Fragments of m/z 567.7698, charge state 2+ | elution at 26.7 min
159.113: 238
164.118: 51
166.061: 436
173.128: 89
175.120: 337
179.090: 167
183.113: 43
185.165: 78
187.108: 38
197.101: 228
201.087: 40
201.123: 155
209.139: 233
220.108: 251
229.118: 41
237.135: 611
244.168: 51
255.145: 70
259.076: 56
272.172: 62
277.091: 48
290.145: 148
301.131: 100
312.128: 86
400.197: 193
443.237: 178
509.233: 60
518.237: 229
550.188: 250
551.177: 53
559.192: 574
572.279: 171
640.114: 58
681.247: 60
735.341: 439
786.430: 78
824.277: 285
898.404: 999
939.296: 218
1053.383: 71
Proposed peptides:
1. VHYYEGNPR (confident)
Mods: none
Molecular formula: C51H71N15O15
Theoretical neutral mass: 1133.5254 Da
Share of listed intensity explained: 49%
Neutral mass: 1133.525 Da
Residues the ladder does not order: G6-N7
Peak labels: y1 175.12, a2 209.14, b2 237.14, y2-NH3 255.15, y2 272.17, int. HY 301.13, b3 400.20, y4 443.24, y8-H2O(2+) 509.23, y8(2+) 518.24, y5 572.28, y6 735.34, y7 898.40

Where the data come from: The proteins had been digested by trypsin. The measurements were made on Q Exactive.